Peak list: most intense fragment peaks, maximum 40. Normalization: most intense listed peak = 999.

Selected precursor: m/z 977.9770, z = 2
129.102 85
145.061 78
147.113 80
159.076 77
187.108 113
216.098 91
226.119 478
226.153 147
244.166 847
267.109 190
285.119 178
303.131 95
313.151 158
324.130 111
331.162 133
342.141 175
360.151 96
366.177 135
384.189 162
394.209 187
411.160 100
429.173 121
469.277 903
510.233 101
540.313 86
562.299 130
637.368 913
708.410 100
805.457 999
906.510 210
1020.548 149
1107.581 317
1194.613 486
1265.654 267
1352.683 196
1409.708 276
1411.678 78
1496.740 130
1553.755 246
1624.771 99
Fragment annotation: 147.113 is y1 +K, 244.166 is y2 +P, 469.277 is y4 +PQ, 540.313 is y5 +A, 637.368 is y6 +P, 708.410 is y7 +A, 805.457 is y8 +P, 906.510 is y9 +T, 1020.548 is y10 +N, 1107.581 is y11 +S, 1194.613 is y12 +S, 1265.654 is y13 +A, 1352.683 is y14 +S, 1409.708 is y15 +G, 1496.740 is y16 +S, 1553.755 is y17 +G, 145.061 is b2 +GS, 331.162 is b4 +VS, 129.102 is y1-H2O, 226.153 is y2-H2O, 226.119 is b3-H2O, 313.151 is b4-H2O, 384.189 is b5-H2O, 159.076 is internal SA, 187.108 is internal SV, 216.098 is internal NT, 285.119 is internal SNT-H2O, 303.131 is internal SNT, 360.151 is internal ASSN, 394.209 is internal PAPQ, 562.299 is internal PAPAPQ
Proposed peptide: GSVSAGSGSASSNTPAPAPQPK
Reliability: 0.99
Chemical formula: C80H131N25O32 | Monoisotopic mass: 1953.9392 Da | Mass error: +0.1 ppm | Bonds covered: 18 of 21 | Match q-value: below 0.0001 | Source protein: Chromatin-remodeling complex ATPase chain Iswi (Iswi, Q24368) | Location: 985-1006 | Protein's organism: Drosophila melanogaster | Order not fixed by the main ion series: G1-S2, V3-S4, P19-Q20

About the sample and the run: The sample comes from Drosophila melanogaster. Digested with trypsin. How were the spectra acquired? On Q Exactive, using HCD.